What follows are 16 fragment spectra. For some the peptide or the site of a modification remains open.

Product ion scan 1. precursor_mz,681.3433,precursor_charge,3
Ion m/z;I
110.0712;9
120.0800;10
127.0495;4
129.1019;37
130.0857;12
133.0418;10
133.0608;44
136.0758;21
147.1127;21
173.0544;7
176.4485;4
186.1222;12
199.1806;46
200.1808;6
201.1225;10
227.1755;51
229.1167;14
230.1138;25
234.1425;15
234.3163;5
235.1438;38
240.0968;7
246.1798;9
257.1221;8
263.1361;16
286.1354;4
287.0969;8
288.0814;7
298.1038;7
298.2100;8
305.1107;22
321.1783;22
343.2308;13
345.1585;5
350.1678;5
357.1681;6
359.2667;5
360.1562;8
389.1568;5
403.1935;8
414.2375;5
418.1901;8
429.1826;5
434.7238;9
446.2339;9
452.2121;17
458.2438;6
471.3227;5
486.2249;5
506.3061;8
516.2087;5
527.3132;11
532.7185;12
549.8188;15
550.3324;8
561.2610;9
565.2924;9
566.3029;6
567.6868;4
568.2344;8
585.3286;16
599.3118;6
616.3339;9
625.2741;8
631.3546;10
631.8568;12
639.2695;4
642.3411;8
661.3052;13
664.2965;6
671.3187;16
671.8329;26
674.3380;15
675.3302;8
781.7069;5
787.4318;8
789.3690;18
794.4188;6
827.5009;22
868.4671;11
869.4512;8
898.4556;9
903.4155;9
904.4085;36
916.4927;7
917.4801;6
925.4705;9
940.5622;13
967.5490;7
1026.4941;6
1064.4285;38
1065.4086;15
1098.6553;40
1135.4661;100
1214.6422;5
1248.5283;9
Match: GKVEIDQQQLTQQQLN[+0.9840]GN
Reliability: 0.85
Also possible: none
Monoisotopic mass: 2041.0076 Da
Mass error: +0.2 ppm
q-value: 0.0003
Explained peaks:
| m/z | ion |
|---|---|
| 133.06 | y1 |
| 173.05 | y2-NH3 |
| 186.12 | b2 |
| 287.10 | y3-H2O |
| 288.08 | y3-NH3 |
| 305.11 | y3 |
| 414.24 | b4 |
| 418.19 | y4 |
| 527.31 | b5 |
| 642.34 | b6 |
| 675.33 | prec-H2O+++ |
| 869.45 | b15++ |
| 898.46 | b8 |
| 903.42 | y8 |
| 1026.49 | b9 |

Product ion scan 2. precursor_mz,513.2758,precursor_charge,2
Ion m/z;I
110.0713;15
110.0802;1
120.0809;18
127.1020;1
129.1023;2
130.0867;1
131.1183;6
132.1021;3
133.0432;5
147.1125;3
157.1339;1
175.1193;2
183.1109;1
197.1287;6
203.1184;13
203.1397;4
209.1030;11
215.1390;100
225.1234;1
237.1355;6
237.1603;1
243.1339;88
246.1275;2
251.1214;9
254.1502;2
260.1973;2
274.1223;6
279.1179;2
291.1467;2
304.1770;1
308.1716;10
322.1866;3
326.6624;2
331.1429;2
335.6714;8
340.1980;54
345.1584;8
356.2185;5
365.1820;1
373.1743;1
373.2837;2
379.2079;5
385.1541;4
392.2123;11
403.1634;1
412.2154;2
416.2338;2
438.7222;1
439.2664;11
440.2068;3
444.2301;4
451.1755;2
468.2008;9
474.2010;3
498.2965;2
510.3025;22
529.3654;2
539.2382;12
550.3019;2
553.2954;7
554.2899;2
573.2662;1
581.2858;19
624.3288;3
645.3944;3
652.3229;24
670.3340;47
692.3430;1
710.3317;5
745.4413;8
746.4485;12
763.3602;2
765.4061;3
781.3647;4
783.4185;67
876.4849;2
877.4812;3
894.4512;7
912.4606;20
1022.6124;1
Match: LELC[+57.0215]AVHAL
Reliability: 0.99
Also possible: none
Monoisotopic mass: 1024.5376 Da
Mass error: -0.5 ppm
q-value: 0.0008
Explained peaks:
| m/z | ion |
|---|---|
| 110.07 | Imm-H |
| 132.10 | y1 |
| 133.04 | Imm-C(cam) |
| 203.14 | y2 |
| 209.10 | internal HA |
| 215.14 | a2 |
| 225.12 | b2-H2O |
| 237.14 | internal VH |
| 243.13 | b2 |
| 246.13 | internal LC[+57.0215]-CO |
| 274.12 | internal LC[+57.0215] |
| 308.17 | internal AVH |
| 322.19 | y3-H2O |
| 331.14 | internal C[+57.0215]AV |
| 335.67 | y6++ |
| 340.20 | y3 |
| 345.16 | internal LC[+57.0215]A |
| 356.22 | b3 |
| 379.21 | internal AVHA |
| 385.15 | internal ELC[+57.0215]-H2O |
| 392.21 | y7++ |
| 403.16 | internal ELC[+57.0215] |
| 438.72 | b8-H2O++ |
| 439.27 | y4 |
| 444.23 | internal LC[+57.0215]AV |
| 468.20 | internal C[+57.0215]AVH |
| 474.20 | internal ELC[+57.0215]A |
| 510.30 | y5 |
| 670.33 | y6 |
| 783.42 | y7 |
| 894.45 | b8 |
| 912.46 | y8 |

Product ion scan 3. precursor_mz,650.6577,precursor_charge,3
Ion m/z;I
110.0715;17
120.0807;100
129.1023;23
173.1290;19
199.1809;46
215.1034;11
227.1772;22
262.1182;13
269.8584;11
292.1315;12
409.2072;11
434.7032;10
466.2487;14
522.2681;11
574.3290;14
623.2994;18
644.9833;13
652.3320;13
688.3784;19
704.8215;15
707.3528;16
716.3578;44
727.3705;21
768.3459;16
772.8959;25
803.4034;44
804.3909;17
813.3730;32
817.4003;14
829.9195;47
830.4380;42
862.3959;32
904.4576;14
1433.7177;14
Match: SGFNLEELEKN[+0.9840]NAQSIR
Reliability: 0.80
Also possible: SGFNLEELEKNN[+0.9840]AQSIR - 0.10
The site of the modification is ambiguous.
Explained peaks (first sequence):
| m/z | ion |
|---|---|
| 120.08 | Imm-F |
| 262.12 | internal FN |
| 292.13 | b3 |
| 466.25 | y8++ |
| 522.27 | y9-NH3++ |
| 574.33 | y5 |
| 644.98 | prec-NH3+++ |
| 688.38 | y6 |
| 707.35 | y12-H2O++ |
| 716.36 | y12++ |
| 772.90 | y13++ |
| 803.40 | y7 |
| 829.92 | y14++ |

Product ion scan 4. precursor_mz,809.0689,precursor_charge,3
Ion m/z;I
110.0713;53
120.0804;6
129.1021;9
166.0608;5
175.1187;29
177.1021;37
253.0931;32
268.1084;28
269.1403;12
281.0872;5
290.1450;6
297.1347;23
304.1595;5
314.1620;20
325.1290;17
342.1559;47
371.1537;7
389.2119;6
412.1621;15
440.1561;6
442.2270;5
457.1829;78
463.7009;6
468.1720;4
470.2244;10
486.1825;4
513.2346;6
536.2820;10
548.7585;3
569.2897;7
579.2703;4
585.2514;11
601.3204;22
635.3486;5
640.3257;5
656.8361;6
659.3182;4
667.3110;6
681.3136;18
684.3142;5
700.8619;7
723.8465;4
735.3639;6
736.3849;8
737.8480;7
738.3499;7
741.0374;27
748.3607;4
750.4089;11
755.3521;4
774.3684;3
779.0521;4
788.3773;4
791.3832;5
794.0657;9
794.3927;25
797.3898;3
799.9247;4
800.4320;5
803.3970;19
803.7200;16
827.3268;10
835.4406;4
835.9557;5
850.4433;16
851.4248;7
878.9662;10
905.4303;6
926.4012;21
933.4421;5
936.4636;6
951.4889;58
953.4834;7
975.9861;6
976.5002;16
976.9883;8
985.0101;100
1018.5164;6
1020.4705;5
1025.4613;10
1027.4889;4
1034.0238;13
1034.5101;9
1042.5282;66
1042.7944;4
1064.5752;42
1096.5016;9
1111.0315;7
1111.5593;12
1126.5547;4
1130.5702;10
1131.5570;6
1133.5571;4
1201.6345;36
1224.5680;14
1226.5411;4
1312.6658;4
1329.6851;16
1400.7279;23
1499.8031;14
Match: FH[+57.0215]DPDSAVVAQHLTNTVFVDR
Reliability: 0.85
Also possible: none
Monoisotopic mass: 2424.1822 Da
Mass error: +1.1 ppm
Explained peaks:
| m/z | ion |
|---|---|
| 110.07 | Imm-H |
| 120.08 | Imm-F |
| 175.12 | y1 |
| 290.15 | y2 |
| 314.16 | a2 |
| 342.16 | b2 |
| 371.15 | internal PDSA |
| 389.21 | y3 |
| 457.18 | b3 |
| 463.70 | b8++ |
| 470.22 | internal PDSAV |
| 513.23 | b9++ |
| 536.28 | y4 |
| 548.76 | b10++ |
| 569.29 | internal PDSAVV |
| 601.32 | y10++ |
| 635.35 | y5 |
| 656.84 | y11-NH3++ |
| 681.31 | b12++ |
| 700.86 | y12++ |
| 736.38 | y6 |
| 737.85 | b13++ |
| 738.35 | b13++ 13C |
| 750.41 | y13++ |
| 788.38 | b14++ |
| 799.92 | y14++ |
| 800.43 | y14++ 13C |
| 803.40 | prec-NH3+++ |
| 827.33 | b7 |
| 835.44 | y15++ |
| 850.44 | y7 |
| 878.97 | y16++ |
| 926.40 | b8 |
| 936.46 | b17-H2O++ |
| 951.49 | y8 |
| 975.99 | y18-H2O++ |
| 976.50 | y18-NH3++ |
| 985.01 | y18++ |
| 1025.46 | b9 |
| 1034.02 | y19-NH3++ |
| 1042.53 | y19++ |
| 1064.58 | y9 |
| 1096.50 | b10 |
| 1130.57 | y20-H2O++ |
| 1201.63 | y10 |
| 1224.57 | b11 |
| 1312.67 | y11-NH3 |
| 1329.69 | y11 |
| 1400.73 | y12 |
| 1499.80 | y13 |

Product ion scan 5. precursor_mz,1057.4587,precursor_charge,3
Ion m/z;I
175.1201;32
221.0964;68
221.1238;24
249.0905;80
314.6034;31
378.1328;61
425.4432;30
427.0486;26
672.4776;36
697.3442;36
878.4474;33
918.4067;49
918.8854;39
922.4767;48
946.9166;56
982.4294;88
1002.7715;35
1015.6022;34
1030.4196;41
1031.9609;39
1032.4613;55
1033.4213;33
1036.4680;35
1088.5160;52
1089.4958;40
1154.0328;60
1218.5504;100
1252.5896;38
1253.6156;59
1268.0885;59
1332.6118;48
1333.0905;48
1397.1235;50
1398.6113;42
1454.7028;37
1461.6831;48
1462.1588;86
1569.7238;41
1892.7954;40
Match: M[+15.9949]TEEEVEMLVAGHEDSN[+0.9840]GC[+57.0215]INYEELVR
Reliability: 0.90
Also possible: none
Monoisotopic mass: 3169.3526 Da
Mass error: +0.5 ppm
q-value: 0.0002
Explained peaks:
| m/z | ion |
|---|---|
| 175.12 | y1 |
| 221.10 | a2 |
| 249.09 | b2 |
| 378.13 | b3 |
| 918.41 | y15++ |
| 922.48 | y7 |
| 946.92 | y16++ |
| 982.43 | y17++ |
| 1031.96 | y18++ |
| 1032.46 | y18++ 13C |
| 1088.52 | y19++ |
| 1154.03 | y20++ |
| 1218.55 | y21++ |
| 1252.59 | y10 |
| 1268.09 | y22++ |
| 1332.61 | y23++ |
| 1397.12 | y24++ |
| 1569.72 | y13 |
| 1892.80 | y16 |

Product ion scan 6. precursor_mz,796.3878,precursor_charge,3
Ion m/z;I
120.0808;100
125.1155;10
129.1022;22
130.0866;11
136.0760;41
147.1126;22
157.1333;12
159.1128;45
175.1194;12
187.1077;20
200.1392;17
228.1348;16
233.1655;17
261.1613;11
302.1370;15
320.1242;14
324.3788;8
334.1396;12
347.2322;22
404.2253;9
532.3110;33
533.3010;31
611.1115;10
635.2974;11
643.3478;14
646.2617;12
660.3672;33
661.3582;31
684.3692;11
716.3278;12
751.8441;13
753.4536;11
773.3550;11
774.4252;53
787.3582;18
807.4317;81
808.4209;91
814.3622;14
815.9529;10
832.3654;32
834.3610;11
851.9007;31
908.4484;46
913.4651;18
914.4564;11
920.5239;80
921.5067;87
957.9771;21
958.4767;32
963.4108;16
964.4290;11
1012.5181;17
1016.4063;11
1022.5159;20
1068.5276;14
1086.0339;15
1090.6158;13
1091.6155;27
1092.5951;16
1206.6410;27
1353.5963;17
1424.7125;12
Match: SVDETTQAMAFDGIIFQ[+0.9840]GQSLK
Reliability: 0.75
Also possible: SVDETTQAMAFDGIIFQGQ[+0.9840]SLK - 0.10
The site of the modification is ambiguous.
Explained peaks (first sequence):
| m/z | ion |
|---|---|
| 120.08 | Imm-F |
| 129.10 | y1-H2O |
| 130.09 | y1-NH3 |
| 147.11 | y1 |
| 159.11 | a2 |
| 187.11 | b2 |
| 302.14 | b3 |
| 320.12 | internal FDG |
| 334.14 | internal AFD |
| 347.23 | y3 |
| 532.31 | y5 |
| 643.35 | y6-H2O |
| 661.36 | y6 |
| 808.42 | y7 |
| 814.36 | b8-H2O |
| 832.37 | b8 |
| 921.51 | y8 |
| 963.41 | b9 |
| 1091.62 | y10 |
| 1206.64 | y11 |

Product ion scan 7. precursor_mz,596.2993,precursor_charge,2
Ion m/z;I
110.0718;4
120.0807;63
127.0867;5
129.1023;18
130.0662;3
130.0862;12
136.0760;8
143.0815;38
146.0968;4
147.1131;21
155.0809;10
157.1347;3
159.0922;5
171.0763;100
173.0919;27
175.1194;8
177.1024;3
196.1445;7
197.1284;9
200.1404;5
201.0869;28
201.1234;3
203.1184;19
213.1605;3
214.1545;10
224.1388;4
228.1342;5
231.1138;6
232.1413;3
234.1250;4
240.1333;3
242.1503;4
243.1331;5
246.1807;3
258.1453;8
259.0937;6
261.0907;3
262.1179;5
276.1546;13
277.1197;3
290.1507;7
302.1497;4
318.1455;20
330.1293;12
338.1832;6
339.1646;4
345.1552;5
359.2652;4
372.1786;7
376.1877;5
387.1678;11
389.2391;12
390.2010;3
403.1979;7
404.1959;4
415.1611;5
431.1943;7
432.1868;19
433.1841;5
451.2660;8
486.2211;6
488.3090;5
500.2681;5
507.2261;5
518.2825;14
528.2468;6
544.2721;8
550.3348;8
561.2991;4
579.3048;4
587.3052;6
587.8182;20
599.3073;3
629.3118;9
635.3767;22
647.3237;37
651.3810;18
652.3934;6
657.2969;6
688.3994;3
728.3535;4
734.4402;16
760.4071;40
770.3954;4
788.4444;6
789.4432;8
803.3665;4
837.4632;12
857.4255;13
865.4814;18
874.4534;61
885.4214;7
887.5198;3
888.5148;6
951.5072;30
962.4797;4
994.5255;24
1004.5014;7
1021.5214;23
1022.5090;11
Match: [+26.0157]-SGFNLEELEK
Reliability: 0.80
Also possible: none
Explained peaks:
| m/z | ion |
|---|---|
| 120.08 | Imm-F |
| 129.10 | y1-H2O |
| 130.09 | y1-NH3 |
| 143.08 | a2 |
| 147.11 | y1 |
| 171.08 | b2 |
| 200.14 | internal NL-CO |
| 228.13 | internal NL |
| 234.13 | internal FN-CO |
| 243.13 | internal LE |
| 258.15 | y2-H2O |
| 259.09 | internal EE |
| 262.12 | internal FN |
| 276.15 | y2 |
| 290.15 | a3 |
| 318.15 | b3 |
| 372.18 | internal LEE |
| 389.24 | y3 |
| 404.20 | a4 |
| 415.16 | b4-NH3 |
| 432.19 | b4 |
| 486.22 | internal NLEE |
| 500.27 | y4-H2O |
| 518.28 | y4 |
| 528.25 | b5-NH3 |
| 629.31 | y5-H2O |
| 647.32 | y5 |
| 760.41 | y6 |
| 803.37 | b7 |
| 857.43 | y7-NH3 |
| 874.45 | y7 |
| 1004.50 | y8-NH3 |
| 1021.52 | y8 |

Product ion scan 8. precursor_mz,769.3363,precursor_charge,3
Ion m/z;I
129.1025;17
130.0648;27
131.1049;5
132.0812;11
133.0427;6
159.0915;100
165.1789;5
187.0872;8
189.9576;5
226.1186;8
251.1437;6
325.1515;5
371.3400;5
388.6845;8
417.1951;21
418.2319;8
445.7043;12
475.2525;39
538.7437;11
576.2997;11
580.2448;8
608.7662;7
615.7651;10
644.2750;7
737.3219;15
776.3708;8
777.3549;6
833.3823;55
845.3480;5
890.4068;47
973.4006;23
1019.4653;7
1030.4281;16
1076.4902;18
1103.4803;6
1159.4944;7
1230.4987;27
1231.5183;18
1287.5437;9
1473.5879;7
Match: unidentified

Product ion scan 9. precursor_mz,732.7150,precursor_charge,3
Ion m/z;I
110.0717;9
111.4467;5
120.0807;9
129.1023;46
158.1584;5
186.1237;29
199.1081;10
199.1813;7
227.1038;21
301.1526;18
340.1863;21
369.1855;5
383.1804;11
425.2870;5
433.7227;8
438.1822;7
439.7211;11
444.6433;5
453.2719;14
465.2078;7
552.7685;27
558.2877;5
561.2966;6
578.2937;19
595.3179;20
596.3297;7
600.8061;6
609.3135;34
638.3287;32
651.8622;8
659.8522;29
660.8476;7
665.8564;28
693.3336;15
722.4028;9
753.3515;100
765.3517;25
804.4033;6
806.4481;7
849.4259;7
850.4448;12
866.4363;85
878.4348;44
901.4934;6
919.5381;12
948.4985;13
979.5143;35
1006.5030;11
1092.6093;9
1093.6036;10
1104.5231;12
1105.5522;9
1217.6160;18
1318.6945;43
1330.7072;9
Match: GKDPTEHIPEIILN[+0.9840]NFTTR
Reliability: 0.95
Also possible: none
Monoisotopic mass: 2195.1222 Da
Mass error: +0.4 ppm
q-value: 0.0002
Explained peaks:
| m/z | ion |
|---|---|
| 110.07 | Imm-H |
| 120.08 | Imm-F |
| 186.12 | b2 |
| 199.11 | internal PT |
| 227.10 | internal PE |
| 301.15 | b3 |
| 340.19 | internal IPE |
| 383.18 | b7++ |
| 433.72 | y7++ |
| 439.72 | b8++ |
| 453.27 | internal IPEI |
| 465.21 | internal PTEH |
| 552.77 | b10++ |
| 578.29 | internal PTEHI |
| 600.81 | b11-NH3++ |
| 609.31 | b11++ |
| 638.33 | y5 |
| 659.85 | y11++ |
| 665.86 | b12++ |
| 722.40 | b13++ |
| 753.35 | y6 |
| 765.35 | b7 |
| 850.44 | a8 |
| 866.44 | y7 |
| 878.43 | b8 |
| 948.50 | y16++ |
| 979.51 | y8 |
| 1092.61 | y9 |
| 1093.60 | y9 13C |
| 1104.52 | b10 |
| 1217.62 | b11 |
| 1318.69 | y11 |
| 1330.71 | b12 |

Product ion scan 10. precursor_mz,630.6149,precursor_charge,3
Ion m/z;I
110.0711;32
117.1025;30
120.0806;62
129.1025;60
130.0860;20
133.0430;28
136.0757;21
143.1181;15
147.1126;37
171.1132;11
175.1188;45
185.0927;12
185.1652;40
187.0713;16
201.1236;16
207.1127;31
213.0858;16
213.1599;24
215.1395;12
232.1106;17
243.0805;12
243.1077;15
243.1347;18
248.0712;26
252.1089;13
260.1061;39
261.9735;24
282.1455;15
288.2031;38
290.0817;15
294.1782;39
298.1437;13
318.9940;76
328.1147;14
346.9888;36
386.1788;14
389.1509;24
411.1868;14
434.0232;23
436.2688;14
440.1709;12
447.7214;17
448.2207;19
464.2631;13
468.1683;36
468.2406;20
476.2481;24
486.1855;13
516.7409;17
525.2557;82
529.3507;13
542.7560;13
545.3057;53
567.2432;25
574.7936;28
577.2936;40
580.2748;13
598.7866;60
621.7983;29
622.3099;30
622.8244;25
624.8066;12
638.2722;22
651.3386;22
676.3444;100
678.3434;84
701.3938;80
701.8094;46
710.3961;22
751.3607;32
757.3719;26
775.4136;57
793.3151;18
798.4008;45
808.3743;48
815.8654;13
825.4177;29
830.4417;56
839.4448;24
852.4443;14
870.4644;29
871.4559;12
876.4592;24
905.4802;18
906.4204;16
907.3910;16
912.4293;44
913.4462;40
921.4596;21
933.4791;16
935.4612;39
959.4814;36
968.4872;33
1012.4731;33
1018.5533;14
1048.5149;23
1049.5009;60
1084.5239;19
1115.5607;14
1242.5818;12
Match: VC[+57.0215]EVC[+57.0215]SAYLGLHDND[-18.0106]R
Reliability: 0.85
Also possible: none
Monoisotopic mass: 1888.8196 Da
Mass error: +1.7 ppm
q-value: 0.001
Explained peaks:
| m/z | ion |
|---|---|
| 110.07 | Imm-H |
| 133.04 | Imm-C(cam) |
| 136.08 | Imm-Y |
| 175.12 | y1 |
| 232.11 | a2 |
| 260.11 | b2 |
| 386.18 | y3 |
| 389.15 | b3 |
| 542.76 | y9++ |
| 621.80 | y11++ |
| 638.27 | y5 |
| 701.81 | y12++ |
| 751.36 | y6 |
| 808.37 | y7 |
| 815.87 | y14++ |
| 921.46 | y8 |
| 1084.52 | y9 |
| 1242.58 | y11 |

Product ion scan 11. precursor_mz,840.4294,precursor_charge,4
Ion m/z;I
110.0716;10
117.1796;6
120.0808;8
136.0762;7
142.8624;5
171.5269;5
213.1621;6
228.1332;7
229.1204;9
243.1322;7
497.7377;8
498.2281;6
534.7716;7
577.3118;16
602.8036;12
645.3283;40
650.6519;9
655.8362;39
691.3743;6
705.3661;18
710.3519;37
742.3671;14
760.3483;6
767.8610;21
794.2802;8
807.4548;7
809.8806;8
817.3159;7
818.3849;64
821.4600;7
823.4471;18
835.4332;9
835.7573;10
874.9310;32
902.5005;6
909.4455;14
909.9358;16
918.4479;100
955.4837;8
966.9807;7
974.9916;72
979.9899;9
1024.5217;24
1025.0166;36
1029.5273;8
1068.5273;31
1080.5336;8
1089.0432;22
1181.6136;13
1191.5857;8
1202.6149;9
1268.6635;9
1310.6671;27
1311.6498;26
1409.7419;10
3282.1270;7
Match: LSAMHGLIMGGLEVISITDNTPIPHN[+0.9840]GC[+57.0215]RPR at M+1
Reliability: 0.90
Also possible: none
Monoisotopic mass: 3356.6792 Da
Explained peaks:
| m/z | ion |
|---|---|
| 110.07 | Imm-H |
| 213.16 | internal VI |
| 228.13 | internal GGL |
| 229.12 | internal EV |
| 243.13 | internal LE |
| 497.74 | y8++ |
| 534.77 | b11++ |
| 602.80 | y10++ |
| 645.33 | y5 |
| 655.84 | b13++ |
| 705.37 | b14++ |
| 710.35 | b7 |
| 760.35 | y6 |
| 767.86 | y13++ |
| 809.88 | y14-NH3++ |
| 818.38 | y14++ |
| 823.45 | b8 |
| 874.93 | y15++ |
| 909.45 | y16-H2O++ |
| 909.94 | y16-NH3++ |
| 918.45 | y16++ |
| 974.99 | y17++ |
| 1024.52 | y18++ |
| 1025.02 | y18++ 13C |
| 1029.53 | b29+++ |
| 1068.53 | b11 |
| 1080.53 | y19-NH3++ |
| 1089.04 | y19++ |
| 1181.61 | b12 |
| 1202.61 | y22++ |
| 1310.67 | b13 |
| 1409.74 | b14 |

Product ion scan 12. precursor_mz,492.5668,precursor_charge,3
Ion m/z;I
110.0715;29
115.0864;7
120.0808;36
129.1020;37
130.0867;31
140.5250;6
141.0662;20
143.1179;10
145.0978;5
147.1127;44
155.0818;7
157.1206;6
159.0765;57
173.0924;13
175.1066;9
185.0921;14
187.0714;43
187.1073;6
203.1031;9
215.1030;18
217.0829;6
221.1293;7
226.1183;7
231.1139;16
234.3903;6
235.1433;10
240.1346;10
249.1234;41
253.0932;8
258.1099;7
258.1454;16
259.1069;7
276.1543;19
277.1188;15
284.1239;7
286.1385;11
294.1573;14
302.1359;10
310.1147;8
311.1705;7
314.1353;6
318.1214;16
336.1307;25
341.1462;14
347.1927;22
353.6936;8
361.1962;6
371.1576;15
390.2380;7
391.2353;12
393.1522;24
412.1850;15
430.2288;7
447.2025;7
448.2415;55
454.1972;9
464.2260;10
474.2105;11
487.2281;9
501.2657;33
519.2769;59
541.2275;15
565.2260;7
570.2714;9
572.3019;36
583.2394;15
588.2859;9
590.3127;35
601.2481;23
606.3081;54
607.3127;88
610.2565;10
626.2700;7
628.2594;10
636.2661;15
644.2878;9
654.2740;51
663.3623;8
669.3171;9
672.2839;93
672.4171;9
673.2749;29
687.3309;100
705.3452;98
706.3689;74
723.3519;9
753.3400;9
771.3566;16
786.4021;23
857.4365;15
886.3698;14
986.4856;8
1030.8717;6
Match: GETTT[-18.0106]EAVDAATAEK
Reliability: 0.25
Also possible: GETTTEAVD[-18.0106]AATAEK - 0.25; GET[-18.0106]TTEAVDAATAEK - 0.15; GETT[-18.0106]TEAVDAATAEK - 0.15
The site of the modification is ambiguous.
Explained peaks (first sequence):
| m/z | ion |
|---|---|
| 129.10 | y1-H2O |
| 130.09 | y1-NH3 |
| 145.10 | internal AT-CO |
| 147.11 | y1 |
| 155.08 | internal AT-H2O |
| 159.08 | a2 |
| 173.09 | internal AT |
| 175.11 | internal TT-CO |
| 185.09 | internal TT[-18.0106] |
| 187.07 | b2 |
| 187.11 | internal VD-CO |
| 203.10 | internal TT |
| 215.10 | internal VD |
| 258.11 | internal DAA |
| 258.15 | y2-H2O |
| 276.15 | y2 |
| 284.12 | internal T[-18.0106]EA |
| 286.14 | internal TTT[-18.0106] |
| 302.14 | internal TAE |
| 314.14 | internal TT[-18.0106]E |
| 347.19 | y3 |
| 371.16 | b4-H2O |
| 430.23 | y4-H2O |
| 448.24 | y4 |
| 454.20 | b5-H2O |
| 501.27 | y5-H2O |
| 519.28 | y5 |
| 572.30 | y6-H2O |
| 583.24 | b6-H2O |
| 590.31 | y6 |
| 601.25 | b6 |
| 644.29 | a7 |
| 654.27 | b7-H2O |
| 672.28 | b7 |
| 687.33 | y7-H2O |
| 705.35 | y7 |
| 753.34 | b8-H2O |
| 771.36 | b8 |
| 786.40 | y8-H2O |
| 857.44 | y9-H2O |
| 886.37 | b9 |
| 986.49 | y10-H2O |

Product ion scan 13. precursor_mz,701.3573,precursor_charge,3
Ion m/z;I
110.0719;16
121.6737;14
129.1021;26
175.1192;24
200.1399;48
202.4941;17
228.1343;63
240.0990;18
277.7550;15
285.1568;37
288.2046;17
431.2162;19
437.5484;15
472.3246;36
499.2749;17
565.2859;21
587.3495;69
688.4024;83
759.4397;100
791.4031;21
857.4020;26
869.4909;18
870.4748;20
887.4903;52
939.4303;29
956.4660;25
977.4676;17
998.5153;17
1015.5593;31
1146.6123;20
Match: NLGIESQDVMQQATN[+0.9840]AILR
Reliability: 0.99
Also possible: none
Monoisotopic mass: 2101.0474 Da
Mass error: +1.3 ppm
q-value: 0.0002
Explained peaks:
| m/z | ion |
|---|---|
| 175.12 | y1 |
| 200.14 | a2 |
| 228.13 | b2 |
| 285.16 | b3 |
| 288.20 | y2 |
| 472.32 | y4 |
| 499.27 | y9-H2O++ |
| 565.29 | y10-NH3++ |
| 587.35 | y5 |
| 688.40 | y6 |
| 759.44 | y7 |
| 857.40 | b8 |
| 869.49 | y8-H2O |
| 870.47 | y8-NH3 |
| 887.49 | y8 |
| 939.43 | b9-NH3 |
| 956.47 | b9 |
| 998.52 | y9-NH3 |
| 1015.56 | y9 |
| 1146.61 | y10 |

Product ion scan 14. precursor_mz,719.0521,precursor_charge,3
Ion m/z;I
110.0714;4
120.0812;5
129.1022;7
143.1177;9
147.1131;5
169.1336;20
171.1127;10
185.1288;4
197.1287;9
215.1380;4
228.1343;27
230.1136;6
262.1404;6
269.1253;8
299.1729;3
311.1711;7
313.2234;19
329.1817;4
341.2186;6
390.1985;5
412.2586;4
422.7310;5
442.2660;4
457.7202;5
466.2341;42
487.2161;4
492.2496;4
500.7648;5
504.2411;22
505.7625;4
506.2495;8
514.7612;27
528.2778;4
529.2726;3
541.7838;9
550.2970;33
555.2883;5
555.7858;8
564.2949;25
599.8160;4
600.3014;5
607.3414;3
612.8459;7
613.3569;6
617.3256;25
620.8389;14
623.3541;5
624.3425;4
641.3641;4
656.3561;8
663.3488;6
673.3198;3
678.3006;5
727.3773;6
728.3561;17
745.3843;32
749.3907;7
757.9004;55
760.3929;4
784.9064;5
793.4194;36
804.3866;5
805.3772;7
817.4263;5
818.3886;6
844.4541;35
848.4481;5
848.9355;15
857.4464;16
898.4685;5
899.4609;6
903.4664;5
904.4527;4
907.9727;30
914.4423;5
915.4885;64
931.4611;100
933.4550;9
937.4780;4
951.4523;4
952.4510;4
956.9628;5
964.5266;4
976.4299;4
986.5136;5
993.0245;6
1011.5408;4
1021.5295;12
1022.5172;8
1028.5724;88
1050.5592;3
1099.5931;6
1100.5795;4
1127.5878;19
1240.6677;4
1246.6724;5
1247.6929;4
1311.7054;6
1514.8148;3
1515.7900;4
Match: no peptide assigned

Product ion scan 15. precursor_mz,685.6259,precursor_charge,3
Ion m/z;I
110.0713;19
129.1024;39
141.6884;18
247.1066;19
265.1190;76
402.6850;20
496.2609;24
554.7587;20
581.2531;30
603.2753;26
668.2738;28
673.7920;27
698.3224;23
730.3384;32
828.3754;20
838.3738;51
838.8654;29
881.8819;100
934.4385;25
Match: EYSSELNAPSQESDSHPR, carrying a sodium ion in place of a proton (+21.982 Da) at an undetermined site
Reliability: 0.40
Also possible: none
Explained peaks:
| m/z | ion |
|---|---|
| 110.07 | Imm-H |
| 265.12 | a2 |
| 496.26 | y4 |
| 581.25 | y10++ |
| 673.79 | y12++ |
| 698.32 | y6 |
| 730.34 | y13++ |
| 838.37 | y15++ |
| 881.88 | y16++ |

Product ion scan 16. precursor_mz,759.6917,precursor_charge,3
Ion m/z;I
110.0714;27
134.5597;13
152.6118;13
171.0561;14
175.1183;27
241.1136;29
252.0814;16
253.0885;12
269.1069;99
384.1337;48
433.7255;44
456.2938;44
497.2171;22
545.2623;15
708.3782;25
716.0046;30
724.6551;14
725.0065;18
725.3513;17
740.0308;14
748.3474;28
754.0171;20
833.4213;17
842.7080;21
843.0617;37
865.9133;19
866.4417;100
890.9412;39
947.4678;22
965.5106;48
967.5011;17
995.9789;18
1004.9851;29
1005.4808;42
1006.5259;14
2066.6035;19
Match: MHDLN[+0.9840]TDQENLVGTHDAPIR
Reliability: 0.70
Also possible: MHDLNTDQEN[+0.9840]LVGTHDAPIR - 0.10
The site of the modification is ambiguous.
Explained peaks (first sequence):
| m/z | ion |
|---|---|
| 110.07 | Imm-H |
| 175.12 | y1 |
| 241.11 | a2 |
| 269.11 | b2 |
| 384.13 | b3 |
| 433.73 | y8++ |
| 456.29 | y4 |
| 497.22 | b4 |
| 708.38 | y6 |
| 716.00 | y19+++ |
| 754.02 | prec-NH3+++ |
| 833.42 | y15++ |
| 866.44 | y8 |
| 890.94 | y16++ |
| 947.47 | y17++ |
| 965.51 | y9 |
| 995.98 | y18-H2O++ |
| 1004.99 | y18++ |
| 1005.48 | y18++ 13C |

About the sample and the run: Source organism: Homo sapiens. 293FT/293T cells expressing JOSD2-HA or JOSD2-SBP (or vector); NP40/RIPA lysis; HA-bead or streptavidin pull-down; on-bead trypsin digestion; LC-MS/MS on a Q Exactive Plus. Recorded for this sample: material: cell lysate affinity pull-down. Proteins were digested with trypsin. Acquisition: HCD on Q Exactive Plus.